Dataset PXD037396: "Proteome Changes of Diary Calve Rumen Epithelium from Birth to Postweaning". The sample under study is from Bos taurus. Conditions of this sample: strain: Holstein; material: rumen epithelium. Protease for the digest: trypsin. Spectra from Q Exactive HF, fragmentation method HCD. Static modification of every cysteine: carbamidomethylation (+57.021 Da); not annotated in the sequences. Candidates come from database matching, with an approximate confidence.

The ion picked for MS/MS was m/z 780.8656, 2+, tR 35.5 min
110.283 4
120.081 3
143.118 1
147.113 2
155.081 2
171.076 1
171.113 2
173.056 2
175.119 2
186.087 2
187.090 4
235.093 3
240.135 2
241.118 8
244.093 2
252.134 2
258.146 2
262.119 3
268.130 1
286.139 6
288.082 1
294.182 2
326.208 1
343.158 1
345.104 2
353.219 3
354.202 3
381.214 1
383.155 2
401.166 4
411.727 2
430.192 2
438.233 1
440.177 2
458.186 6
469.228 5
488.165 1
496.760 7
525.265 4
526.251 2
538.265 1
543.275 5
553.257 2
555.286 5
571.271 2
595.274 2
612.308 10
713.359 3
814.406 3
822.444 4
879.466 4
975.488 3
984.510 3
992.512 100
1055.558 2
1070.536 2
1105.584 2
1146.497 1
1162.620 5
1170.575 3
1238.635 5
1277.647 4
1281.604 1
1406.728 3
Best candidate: MMQDAGLTYQQFK
ID confidence: good, 90%
Competing matches: none close
Modified residues: none; Molecular formula: C68H105N17O21S2; Theoretical neutral mass: 1559.7112 Da; Explained intensity: 10%; Bond coverage: 7 of 12; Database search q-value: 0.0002; Source protein: Envoplakin (EVPL, E1B9N6); Measured neutral mass: 1559.717 Da; Order not shown by the fragments: M1-Q3, G6-L7, Y9-Q11
Fragment annotation:
- 120.08: imm(F)
- 147.11: y_1
- 235.09: a_2
- 294.18: y_2
- 488.17: b_4-H2O
- 713.36: y_5
- 814.41: y_6
- 984.51: y_8
- 1055.56: y_9
- 1170.58: y_10
- 1281.60: y_11-NH3